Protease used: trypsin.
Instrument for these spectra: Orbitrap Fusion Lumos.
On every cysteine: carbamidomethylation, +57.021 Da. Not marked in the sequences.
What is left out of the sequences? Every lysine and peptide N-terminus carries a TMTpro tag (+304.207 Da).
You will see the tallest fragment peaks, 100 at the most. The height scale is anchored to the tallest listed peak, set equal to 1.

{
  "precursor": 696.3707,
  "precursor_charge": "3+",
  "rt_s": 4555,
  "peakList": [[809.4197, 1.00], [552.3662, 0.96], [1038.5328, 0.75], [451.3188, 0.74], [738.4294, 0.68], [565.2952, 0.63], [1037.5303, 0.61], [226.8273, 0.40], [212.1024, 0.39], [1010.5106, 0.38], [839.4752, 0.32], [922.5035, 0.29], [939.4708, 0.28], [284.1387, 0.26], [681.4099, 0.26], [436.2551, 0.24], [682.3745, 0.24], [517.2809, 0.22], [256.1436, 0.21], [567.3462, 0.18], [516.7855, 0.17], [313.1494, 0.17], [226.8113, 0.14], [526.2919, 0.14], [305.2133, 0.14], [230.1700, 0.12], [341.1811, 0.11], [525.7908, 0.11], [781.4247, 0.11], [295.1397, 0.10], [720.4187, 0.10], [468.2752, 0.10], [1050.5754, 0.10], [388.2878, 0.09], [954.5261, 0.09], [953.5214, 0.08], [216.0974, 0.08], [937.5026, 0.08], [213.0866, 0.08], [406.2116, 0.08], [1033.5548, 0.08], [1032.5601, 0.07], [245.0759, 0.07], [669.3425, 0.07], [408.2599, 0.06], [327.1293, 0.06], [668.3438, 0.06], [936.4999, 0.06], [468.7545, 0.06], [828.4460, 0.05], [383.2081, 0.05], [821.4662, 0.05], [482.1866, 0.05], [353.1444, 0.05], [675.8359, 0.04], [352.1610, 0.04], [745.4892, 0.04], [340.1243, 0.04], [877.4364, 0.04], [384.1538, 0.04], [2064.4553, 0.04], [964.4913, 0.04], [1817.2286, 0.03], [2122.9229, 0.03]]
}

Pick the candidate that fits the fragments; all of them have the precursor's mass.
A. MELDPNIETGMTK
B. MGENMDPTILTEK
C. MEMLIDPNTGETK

The answer is MEMLIDPNTGETK, option C.

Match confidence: 0.99
Ions assigned:
y1	451.32
y2	552.37
y3	681.41
y4	738.43
y5	839.48
y6	953.52
y7	1050.58
y7^2	525.79
b1	436.26
b2	565.30
b4	809.42
b5	922.50
b6	1037.53
y4-H2O	720.42
y5-H2O	821.47
y6-NH3	936.50
y6-NH3^2	468.75
y7-H2O	1032.56
y7-NH3	1033.55
y7-H2O^2	516.79
y7-NH3^2	517.28
a1	408.26
a3	668.34
a4	781.42
int(PN)	212.10
int(DP)	213.09
int(NT)	216.10
int(PNT-H2O)	295.14
int(PNT)	313.15
int(DPN)	327.13
tag ion	305.21
y6 13C	954.53
b6 13C	1038.53